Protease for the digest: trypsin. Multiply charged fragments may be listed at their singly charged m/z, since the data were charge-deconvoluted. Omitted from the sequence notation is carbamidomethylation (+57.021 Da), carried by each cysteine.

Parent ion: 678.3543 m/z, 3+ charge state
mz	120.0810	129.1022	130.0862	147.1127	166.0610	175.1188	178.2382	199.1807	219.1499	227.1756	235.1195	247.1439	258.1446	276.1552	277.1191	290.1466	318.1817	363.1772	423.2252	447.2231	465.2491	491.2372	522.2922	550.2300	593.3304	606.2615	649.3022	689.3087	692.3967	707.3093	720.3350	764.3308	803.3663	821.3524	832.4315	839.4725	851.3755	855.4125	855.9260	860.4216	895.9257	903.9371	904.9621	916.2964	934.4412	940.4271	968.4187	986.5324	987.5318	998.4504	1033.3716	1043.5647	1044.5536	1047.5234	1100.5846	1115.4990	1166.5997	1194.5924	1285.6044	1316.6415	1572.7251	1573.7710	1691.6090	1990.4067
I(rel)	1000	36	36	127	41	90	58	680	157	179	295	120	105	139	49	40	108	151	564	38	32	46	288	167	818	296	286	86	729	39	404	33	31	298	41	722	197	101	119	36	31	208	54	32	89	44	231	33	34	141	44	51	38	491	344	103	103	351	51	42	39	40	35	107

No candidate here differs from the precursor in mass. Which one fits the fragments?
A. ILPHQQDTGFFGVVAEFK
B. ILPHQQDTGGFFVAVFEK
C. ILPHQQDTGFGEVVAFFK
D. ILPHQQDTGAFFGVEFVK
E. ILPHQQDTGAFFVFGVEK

B.

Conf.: 0.99
Fragment assignments:
  120.0810 imm. F
  593.3304 y5+
  692.3967 y6+
  839.4725 y7+
  199.1807 a2+
  423.2252 y3+
  1047.5234 b10+
  1194.5924 b11+
  1100.5846 y10+
  606.2615 int. PHQQD
  235.1195 int. PH
  522.2922 y4+
  903.9371 y16++
  227.1756 b2+
  219.1499 int. FV-CO
  363.1772 int. PHQ
  276.1552 y2+
  147.1127 y1+
  247.1439 int. FV
  318.1817 int. FVA
  258.1446 y2-H2O+
  1166.5997 a11+
  855.4125 y15++
  1043.5647 y9+
  277.1191 int. FE
  491.2372 int. PHQQ
  1316.6415 y12+
  832.4315 b7+
  707.3093 int. PHQQDT
  447.2231 int. AVFE
  129.1022 y1-H2O+
  130.0862 y1-NH3+
  987.5318 y8+ 13C
  986.5324 y8+
  465.2491 int. FFVA